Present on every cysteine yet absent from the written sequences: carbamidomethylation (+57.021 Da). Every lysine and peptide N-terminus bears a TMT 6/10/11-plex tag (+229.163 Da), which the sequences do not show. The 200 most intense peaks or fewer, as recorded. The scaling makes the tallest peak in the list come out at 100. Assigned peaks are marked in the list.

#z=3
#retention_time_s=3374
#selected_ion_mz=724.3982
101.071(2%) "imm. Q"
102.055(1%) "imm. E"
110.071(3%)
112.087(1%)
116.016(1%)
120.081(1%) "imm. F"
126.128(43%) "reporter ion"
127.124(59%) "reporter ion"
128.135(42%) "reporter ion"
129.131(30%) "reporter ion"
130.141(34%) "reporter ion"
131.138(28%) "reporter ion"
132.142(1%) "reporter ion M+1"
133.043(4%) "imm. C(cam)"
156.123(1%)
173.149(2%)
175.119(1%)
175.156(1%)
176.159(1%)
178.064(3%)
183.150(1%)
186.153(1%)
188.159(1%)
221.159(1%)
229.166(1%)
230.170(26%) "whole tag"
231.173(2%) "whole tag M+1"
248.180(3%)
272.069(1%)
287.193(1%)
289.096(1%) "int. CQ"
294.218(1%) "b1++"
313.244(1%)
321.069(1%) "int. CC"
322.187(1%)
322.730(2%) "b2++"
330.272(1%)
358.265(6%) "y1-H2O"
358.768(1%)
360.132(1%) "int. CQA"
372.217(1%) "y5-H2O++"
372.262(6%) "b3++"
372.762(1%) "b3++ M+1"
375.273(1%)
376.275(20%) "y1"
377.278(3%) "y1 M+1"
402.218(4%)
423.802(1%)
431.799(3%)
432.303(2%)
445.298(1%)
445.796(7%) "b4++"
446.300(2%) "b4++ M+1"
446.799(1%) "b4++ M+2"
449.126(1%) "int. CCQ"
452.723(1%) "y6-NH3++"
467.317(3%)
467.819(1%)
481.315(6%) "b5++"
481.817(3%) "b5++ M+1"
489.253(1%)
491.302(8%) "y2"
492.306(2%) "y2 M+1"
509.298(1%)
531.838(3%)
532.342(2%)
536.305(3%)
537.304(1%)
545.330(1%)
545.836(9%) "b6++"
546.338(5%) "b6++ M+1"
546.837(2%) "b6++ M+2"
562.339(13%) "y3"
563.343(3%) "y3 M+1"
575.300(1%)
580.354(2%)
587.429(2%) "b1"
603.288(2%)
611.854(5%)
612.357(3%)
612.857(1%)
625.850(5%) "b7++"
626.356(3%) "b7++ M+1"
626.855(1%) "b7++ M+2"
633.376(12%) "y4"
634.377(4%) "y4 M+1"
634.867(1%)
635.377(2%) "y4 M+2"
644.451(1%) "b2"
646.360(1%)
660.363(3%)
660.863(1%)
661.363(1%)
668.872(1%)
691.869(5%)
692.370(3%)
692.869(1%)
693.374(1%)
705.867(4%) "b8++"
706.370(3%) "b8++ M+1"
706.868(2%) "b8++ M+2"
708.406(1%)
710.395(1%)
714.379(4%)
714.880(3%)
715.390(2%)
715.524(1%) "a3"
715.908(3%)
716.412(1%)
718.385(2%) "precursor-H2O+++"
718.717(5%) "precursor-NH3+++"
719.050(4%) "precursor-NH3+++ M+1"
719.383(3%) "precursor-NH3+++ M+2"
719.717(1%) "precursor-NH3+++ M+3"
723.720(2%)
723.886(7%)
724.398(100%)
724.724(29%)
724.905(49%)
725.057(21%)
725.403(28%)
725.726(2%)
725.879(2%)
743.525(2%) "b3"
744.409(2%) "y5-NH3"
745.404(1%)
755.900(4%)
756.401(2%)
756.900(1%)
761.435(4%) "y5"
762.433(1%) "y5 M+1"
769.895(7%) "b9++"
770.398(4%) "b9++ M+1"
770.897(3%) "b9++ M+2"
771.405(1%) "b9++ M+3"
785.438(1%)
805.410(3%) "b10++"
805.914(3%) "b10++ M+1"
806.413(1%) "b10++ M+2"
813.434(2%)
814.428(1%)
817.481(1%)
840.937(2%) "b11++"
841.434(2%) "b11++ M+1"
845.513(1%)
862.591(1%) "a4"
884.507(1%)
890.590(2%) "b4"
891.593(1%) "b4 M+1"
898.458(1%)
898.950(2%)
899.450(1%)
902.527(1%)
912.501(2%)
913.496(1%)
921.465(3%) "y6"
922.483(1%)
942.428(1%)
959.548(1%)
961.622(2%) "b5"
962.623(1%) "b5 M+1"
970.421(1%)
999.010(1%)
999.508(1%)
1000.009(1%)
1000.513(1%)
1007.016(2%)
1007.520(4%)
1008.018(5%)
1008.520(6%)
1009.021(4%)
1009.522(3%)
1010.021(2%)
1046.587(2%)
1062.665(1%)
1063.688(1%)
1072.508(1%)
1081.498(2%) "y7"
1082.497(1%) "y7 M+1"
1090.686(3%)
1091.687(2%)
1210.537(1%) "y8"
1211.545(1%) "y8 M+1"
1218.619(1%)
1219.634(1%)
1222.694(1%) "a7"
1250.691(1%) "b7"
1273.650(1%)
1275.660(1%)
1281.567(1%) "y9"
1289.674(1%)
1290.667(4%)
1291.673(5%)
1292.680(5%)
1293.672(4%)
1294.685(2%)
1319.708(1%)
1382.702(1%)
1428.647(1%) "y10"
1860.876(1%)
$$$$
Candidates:
1) KGVFAECCQAADK (confidence 90%)
PTMs: only the fixed ones | Chemical formula: C85[13C]12H158N21[15N]3O27S2 | Precursor mass error: +11.2 ppm | Backbone bonds with an ion: 12 of 12 | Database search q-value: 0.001 | Protein match: Albumin (ALB, P49822) | Position in protein: 186-198 | Protein's organism: Canis lupus | Neutral mass: 2170.173 Da | Cleavage: one end was not made by the enzyme

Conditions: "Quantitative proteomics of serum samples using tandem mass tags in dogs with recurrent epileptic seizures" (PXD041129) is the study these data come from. The sample derives from Canis lupus. Experimental condition: material: serum. Peptides were generated by digestion with trypsin. Spectra were acquired on Q Exactive.